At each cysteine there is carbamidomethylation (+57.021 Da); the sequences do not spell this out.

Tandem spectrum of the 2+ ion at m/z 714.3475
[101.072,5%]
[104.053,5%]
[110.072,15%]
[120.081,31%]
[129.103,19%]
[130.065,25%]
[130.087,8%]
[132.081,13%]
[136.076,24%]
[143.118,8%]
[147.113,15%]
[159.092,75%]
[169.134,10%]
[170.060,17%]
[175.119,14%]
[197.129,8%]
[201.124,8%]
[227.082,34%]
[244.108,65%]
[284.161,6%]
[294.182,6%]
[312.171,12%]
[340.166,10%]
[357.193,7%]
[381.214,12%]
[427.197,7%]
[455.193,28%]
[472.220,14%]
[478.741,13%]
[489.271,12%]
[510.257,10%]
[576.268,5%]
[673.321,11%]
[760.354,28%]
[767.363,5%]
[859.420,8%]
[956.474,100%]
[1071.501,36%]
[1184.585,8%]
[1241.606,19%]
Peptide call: WGIDPVSYESFK (99%)
Modifications: none | Molecular formula: C68H94N14O20 | Precursor error: +2.5 ppm | Explained intensity: 71% | From protein: Oxysterol-binding protein-related protein 2 (OSBPL2, Q9H1P3) | Position in protein: 307-318 | Taxon: Homo sapiens
Peaks accounted for: imm(F) (120.081) | y1-18 (129.103) | y1-17 (130.087) | imm(Y) (136.076) | y1 (147.113) | imm(W) (159.092) | internal PV-28 (169.134) | internal PV (197.129) | b2 (244.108) | internal PVS (284.161) | y2 (294.182) | b3 (357.193) | y3 (381.214) | b4 (472.220) | y8^2 (478.741) | y4 (510.257) | internal PVSYE (576.268) | y5 (673.321) | y6 (760.354) | y7 (859.420) | y8 (956.474) | y9 (1071.501) | y10 (1184.585) | y11 (1241.606)

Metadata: Organism(s): Homo sapiens. The sample: material: bladder tissue; method: LC-MS/MS, Q Exactive HF. Precursor fragmentation: HCD.